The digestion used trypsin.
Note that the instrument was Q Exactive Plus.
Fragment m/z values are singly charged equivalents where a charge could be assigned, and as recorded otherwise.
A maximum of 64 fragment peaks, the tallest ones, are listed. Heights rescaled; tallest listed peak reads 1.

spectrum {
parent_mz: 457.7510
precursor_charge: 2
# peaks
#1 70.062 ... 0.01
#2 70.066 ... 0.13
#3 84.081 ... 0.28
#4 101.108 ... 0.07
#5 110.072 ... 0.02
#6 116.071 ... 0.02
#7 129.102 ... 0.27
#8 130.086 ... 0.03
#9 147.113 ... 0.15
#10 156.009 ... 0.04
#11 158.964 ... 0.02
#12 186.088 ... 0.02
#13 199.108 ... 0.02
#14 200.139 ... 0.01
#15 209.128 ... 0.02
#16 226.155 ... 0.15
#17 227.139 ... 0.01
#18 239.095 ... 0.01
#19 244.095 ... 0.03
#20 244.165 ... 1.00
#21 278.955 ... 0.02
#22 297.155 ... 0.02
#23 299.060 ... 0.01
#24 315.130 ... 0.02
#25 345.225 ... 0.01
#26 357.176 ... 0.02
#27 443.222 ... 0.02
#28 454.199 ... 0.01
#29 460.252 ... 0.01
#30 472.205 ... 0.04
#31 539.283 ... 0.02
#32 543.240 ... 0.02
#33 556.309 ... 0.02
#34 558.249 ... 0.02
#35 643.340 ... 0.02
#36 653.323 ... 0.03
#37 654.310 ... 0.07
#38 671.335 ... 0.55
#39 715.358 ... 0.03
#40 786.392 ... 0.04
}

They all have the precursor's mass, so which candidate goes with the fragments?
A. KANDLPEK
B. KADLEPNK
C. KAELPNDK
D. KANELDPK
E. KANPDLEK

Choose D, KANELDPK. Match counts for b and y ions: 4 for A, 4 for B, 4 for C, 8 for D and 4 for E.

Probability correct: 0.99
Fragment assignments: 70.066 imm P | 84.081 imm K-NH3 | 101.108 a1 | 129.102 y1-H2O | 130.086 y1-NH3 | 147.113 y1 | 186.088 int AN | 200.139 b2 | 226.155 y2-H2O | 227.139 y2-NH3 | 244.165 y2 | 297.155 b3-NH3 | 315.130 int ANE | 357.176 int NEL | 443.222 b4 | 472.205 int NELD | 539.283 b5-NH3 | 556.309 b5 | 643.340 a6 | 653.323 b6-H2O | 654.310 b6-NH3 | 671.335 b6 | 715.358 y6 | 786.392 y7